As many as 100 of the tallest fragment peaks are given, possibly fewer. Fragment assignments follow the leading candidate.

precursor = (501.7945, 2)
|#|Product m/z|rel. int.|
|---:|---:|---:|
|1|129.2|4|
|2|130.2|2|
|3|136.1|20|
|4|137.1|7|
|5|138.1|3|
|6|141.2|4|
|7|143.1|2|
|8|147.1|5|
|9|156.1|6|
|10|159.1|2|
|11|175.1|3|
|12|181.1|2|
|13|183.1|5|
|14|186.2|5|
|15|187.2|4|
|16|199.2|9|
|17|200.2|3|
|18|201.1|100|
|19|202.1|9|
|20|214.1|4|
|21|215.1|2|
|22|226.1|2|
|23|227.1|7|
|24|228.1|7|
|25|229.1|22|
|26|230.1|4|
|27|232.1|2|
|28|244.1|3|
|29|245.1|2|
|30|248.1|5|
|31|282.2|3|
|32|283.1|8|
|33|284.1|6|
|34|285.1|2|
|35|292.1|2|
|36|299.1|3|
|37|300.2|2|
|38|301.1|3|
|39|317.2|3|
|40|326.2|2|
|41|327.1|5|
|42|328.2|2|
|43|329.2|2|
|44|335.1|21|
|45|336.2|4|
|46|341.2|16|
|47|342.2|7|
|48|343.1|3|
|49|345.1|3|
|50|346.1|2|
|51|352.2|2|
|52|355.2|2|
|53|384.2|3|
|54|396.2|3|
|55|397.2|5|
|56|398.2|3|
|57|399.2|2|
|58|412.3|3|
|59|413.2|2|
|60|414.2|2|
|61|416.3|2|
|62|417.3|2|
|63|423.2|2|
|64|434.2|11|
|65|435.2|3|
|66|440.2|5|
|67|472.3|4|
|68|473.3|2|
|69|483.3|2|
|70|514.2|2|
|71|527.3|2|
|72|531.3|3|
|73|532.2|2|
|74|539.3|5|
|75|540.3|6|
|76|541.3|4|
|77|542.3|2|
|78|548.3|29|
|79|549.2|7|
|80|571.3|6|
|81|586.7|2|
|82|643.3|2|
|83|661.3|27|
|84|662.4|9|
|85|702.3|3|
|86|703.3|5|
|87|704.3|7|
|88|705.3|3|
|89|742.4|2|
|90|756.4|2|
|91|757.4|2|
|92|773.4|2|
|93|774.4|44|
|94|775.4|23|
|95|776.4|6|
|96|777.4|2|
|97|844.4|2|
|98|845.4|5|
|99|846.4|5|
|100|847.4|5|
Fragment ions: 147.1 = y1; 248.1 = y2; 335.1 = y3; 434.2 = y4; 548.3 = y5; 661.3 = y6; 774.4 = y7; 229.1 = b2; 317.2 = y3-H2O; 531.3 = y5-NH3; 757.4 = y7-NH3; 201.1 = a2; 435.2 = y4 13C; 549.2 = y5 13C; 662.4 = y6 13C; 775.4 = y7 13C
Peptide candidates:
1. DILINVSTK, 99%
Chemical formula: C44H79N11O15 | Explained intensity: 50% | Protein: Glycine amidinotransferase (Tery_3130, Q10ZR4) | Organism: Trichodesmium erythraeum | Residues whose order the peaks leave open: D1-I2

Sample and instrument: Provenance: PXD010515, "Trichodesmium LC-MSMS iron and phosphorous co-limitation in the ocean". The specimen is from Trichodesmium erythraeum IMS101. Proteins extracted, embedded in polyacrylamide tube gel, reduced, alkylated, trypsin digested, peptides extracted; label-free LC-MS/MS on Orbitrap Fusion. Proteins were proteolysed with trypsin. The data come from Orbitrap Fusion. Fragments were measured at unit resolution, so match them within 0.5 m/z.